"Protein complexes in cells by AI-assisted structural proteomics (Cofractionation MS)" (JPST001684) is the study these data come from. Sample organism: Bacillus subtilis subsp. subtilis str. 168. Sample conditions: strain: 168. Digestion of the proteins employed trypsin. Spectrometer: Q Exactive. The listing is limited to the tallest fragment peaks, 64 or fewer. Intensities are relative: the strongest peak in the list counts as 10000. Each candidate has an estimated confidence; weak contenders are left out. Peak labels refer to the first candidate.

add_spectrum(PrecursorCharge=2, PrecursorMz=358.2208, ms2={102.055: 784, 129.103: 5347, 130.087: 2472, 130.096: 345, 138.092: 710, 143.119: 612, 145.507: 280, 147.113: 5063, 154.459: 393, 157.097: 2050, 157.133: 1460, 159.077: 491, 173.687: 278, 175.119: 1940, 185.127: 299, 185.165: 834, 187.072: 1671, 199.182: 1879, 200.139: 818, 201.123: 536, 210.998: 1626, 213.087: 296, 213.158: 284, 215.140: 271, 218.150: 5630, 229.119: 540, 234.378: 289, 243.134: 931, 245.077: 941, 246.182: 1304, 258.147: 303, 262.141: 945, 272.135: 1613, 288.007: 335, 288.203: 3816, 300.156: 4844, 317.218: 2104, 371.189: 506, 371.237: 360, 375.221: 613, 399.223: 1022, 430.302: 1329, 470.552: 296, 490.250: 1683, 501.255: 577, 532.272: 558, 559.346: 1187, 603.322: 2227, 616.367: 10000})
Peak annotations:
Imm-E: 102.055
a2: 129.103
y1-NH3: 130.087
y1: 147.113
b2: 157.097
int(GE-CO): 159.077
int(LV-CO): 185.165
int(GE): 187.072
y2-H2O: 200.139
y2-NH3: 201.123
int(LV): 213.158
int(EL-CO): 215.140
y2: 218.150
int(EL): 243.134
a3: 258.147
int(GEL): 300.156
y3: 317.218
b4: 399.223
y4: 430.302
y5: 559.346
y6: 616.367
Candidate sequences:
  VGELVAK: fairly confident
PTMs: none
Chemical formula: C32H58N8O10
Monoisotopic mass: 714.4276 Da
Precursor mass error: -0.8 ppm
Intensity explained: 64%
Protein match: Large ribosomal subunit protein uL18 (rplR, P46899)
Protein's organism: Bacillus subtilis